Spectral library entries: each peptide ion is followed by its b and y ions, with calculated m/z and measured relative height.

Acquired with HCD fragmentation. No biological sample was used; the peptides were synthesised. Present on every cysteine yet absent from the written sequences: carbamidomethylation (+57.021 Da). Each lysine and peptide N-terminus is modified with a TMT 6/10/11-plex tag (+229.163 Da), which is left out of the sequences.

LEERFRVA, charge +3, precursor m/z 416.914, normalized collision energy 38
189.123 Th / 70 y2
324.701 Th / 280 y5^2
343.254 Th / 789 b1
345.224 Th / 160 y3
379.224 Th / 340 b4^2
389.222 Th / 989 y6^2
452.758 Th / 80 b5^2
453.743 Th / 170 y7^2
472.297 Th / 999 b2
492.293 Th / 509 y4
530.809 Th / 20 b6^2
601.339 Th / 160 b3
904.509 Th / 30 b5

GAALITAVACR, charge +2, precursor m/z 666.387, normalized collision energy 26
175.119 Th / 999 y1
287.192 Th / 270 b1
358.229 Th / 589 b2
406.187 Th / 230 y3
429.266 Th / 509 b3
542.350 Th / 559 b4
576.292 Th / 260 y5
655.434 Th / 609 b5
677.340 Th / 699 y6
756.482 Th / 330 b6
790.424 Th / 719 y7
827.519 Th / 599 b7
903.508 Th / 539 y8
926.587 Th / 679 b8
974.545 Th / 480 y9
997.624 Th / 529 b9
1045.582 Th / 250 y10
1157.655 Th / 490 b10

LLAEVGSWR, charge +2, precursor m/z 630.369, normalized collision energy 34
175.119 Th / 869 y1
343.254 Th / 999 b1
361.198 Th / 70 y2
456.338 Th / 460 b2
505.252 Th / 100 y4
527.375 Th / 370 b3
604.320 Th / 659 y5
656.418 Th / 759 b4
733.363 Th / 180 y6
755.486 Th / 320 b5
804.400 Th / 350 y7
812.508 Th / 280 b6
899.540 Th / 400 b7
917.484 Th / 629 y8
1085.619 Th / 70 b8